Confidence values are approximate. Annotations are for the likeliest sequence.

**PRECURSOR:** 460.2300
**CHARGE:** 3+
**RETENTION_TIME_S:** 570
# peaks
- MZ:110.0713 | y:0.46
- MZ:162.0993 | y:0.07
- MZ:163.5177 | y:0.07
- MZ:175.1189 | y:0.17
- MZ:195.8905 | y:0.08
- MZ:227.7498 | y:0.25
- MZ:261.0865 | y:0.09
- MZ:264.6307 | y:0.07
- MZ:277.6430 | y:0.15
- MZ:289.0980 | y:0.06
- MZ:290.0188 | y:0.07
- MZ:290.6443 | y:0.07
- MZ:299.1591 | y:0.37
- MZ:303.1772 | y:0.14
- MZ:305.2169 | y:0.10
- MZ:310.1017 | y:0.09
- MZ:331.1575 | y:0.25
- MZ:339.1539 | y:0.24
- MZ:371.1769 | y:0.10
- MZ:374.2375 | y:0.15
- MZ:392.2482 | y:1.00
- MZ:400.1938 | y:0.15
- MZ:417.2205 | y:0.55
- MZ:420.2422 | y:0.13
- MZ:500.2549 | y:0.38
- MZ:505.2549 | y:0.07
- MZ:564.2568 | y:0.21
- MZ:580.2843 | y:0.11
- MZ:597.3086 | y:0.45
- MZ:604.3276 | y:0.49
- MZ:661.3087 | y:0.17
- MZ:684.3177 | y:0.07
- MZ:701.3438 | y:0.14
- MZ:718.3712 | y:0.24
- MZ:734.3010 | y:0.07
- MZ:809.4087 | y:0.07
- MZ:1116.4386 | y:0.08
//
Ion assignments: 392.2482 b1 | 417.2205 y3 | 604.3276 b3 | 597.3086 y5-CH4SO | 500.2549 y4-CH4SO | 299.1591 y5-CH4SO++ | 331.1575 y5++ | 718.3712 b4 | 564.2568 y4 | 661.3087 y5 | 175.1189 y1 | 400.1938 y3-NH3 | 303.1772 y2 | 701.3438 b4-NH3 | 305.2169 intact tag
Shortlist:
- (tmtpro)-SPDNPM(ox)NQR - very high, 99%
Formula: C49[13C]7H92N16[15N]2O20S
Precursor mass error: +3.6 ppm
Protein: Coiled-coil domain-containing protein 124 (CCDC124, Q96CT7)
Position in protein: 207-215

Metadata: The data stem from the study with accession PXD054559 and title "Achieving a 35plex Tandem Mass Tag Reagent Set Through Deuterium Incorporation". Sampled organism(s): Homo sapiens. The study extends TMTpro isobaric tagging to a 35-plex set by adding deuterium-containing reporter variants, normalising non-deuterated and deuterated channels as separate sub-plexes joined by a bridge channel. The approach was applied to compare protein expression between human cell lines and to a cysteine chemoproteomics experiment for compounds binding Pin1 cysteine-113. Experimental condition: material: cells. Cleavage enzyme: trypsin. The method of fragmentation was HCD.